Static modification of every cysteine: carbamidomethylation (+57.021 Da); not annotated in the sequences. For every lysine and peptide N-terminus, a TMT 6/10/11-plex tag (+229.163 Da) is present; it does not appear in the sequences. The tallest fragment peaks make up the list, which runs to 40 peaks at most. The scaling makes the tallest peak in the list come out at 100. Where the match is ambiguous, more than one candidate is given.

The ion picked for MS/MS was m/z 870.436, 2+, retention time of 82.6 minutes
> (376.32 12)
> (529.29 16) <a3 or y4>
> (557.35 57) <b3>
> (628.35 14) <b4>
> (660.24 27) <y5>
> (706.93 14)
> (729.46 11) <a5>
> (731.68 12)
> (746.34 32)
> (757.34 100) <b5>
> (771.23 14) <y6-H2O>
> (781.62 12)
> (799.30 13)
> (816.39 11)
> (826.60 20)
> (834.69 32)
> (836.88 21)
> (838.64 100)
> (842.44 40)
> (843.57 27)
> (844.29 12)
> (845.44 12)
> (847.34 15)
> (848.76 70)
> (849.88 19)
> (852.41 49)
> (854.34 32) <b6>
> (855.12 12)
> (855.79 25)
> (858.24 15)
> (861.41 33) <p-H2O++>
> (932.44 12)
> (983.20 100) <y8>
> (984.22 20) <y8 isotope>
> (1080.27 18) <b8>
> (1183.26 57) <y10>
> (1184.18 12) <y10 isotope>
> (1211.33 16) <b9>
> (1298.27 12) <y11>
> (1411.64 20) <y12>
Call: VLDAEPPEMPPCR
Estimated confidence: high, 99%
Close rivals: n/a
Formula: C72[13C]4H123N18[15N]O23S2; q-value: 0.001; Organism: Homo sapiens; Measured neutral mass: 1738.857 Da

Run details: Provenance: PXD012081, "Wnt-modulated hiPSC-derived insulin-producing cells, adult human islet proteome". Taxonomy: Homo sapiens. Recorded for this sample: run type: fraction series; material: hiPSC-derived pancreatic endocrine cells and adult pancreatic islets (mixed in TMT pool); extract: basic pH reversed-phase peptide fraction. The peptides come from proteins digested with trypsin. Precursors were fragmented using CID; instrument: Orbitrap Fusion. The fragment scans are low resolution (about ±0.5 m/z).